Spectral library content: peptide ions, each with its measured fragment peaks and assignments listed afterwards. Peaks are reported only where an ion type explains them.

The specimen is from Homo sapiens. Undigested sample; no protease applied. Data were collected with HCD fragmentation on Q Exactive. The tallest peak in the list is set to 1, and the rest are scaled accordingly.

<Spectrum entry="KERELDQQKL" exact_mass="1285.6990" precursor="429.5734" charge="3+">
<Mz>579.81 514.26 450.23 441.72 423.90 386.20 377.69 240.13 132.10 102.06 101.07</Mz>
<I>0.28 0.18 0.18 0.18 1.00 0.38 0.25 0.23 0.45 0.24 0.19</I>
<label>"y9^2" "b8^2" "b7^2" "b7-NH3^2" "p-NH3^3" "b6^2" "b6-NH3^2" "b2-H2O" "y1" "imm(E)" "imm(Q)"</label>
</Spectrum>
How sure: 99%

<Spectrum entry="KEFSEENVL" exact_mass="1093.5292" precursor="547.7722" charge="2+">
<Mz>963.44 946.42 864.37 847.34 750.33 621.29 405.21 240.14 231.17 217.08 189.09 132.10 120.08 102.06 87.06 86.10 84.08 84.04</Mz>
<I>0.22 0.06 0.65 0.17 0.17 0.13 0.09 0.06 0.18 0.07 0.06 0.74 0.13 0.13 0.17 1.00 0.18 0.06</I>
<label>"b8" "b8-NH3" "b7" "b7-NH3" "b6" "b5" "b3" "b2-H2O" "y2" "internal SE" "internal SE-CO" "y1" "imm(F)" "imm(E)" "imm(N)" "imm(L/I)" "imm(K-NH3)" "imm(E-H2O)"</label>
</Spectrum>
How sure: 99%

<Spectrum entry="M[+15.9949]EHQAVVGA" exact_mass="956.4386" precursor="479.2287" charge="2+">
<Mz>811.38 712.31 613.24 246.14 147.08 110.07 102.06 101.07 90.06 84.04 72.08</Mz>
<I>0.22 0.63 0.32 0.14 0.80 0.83 0.31 0.31 0.36 0.26 1.00</I>
<label>"b7" "b6" "b5" "y3" "y2" "imm(H)" "imm(E)" "imm(Q)" "y1" "imm(E-H2O)" "imm(V)"</label>
</Spectrum>
How sure: 95%

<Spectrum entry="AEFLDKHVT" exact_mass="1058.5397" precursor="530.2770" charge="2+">
<Mz>859.47 841.43 823.41 521.27 485.75 484.28 480.25 470.75 430.24 421.21 356.19 348.16 219.13 201.09 173.09 120.08 110.07 102.06 86.10</Mz>
<I>0.31 0.14 0.50 0.21 0.18 0.12 0.15 0.14 0.44 0.27 0.22 0.21 0.14 0.92 0.76 0.50 0.20 0.17 1.00</I>
<label>"y7" "b7" "b7-H2O" "p-H2O^2" "y8-H2O^2" "y4" "internal DKHV" "b8^2" "y7^2" "b7^2" "y3" "b3" "y2" "b2" "a2" "imm(F)" "imm(H)" "y1-H2O" "imm(L/I)"</label>
</Spectrum>
How sure: 99%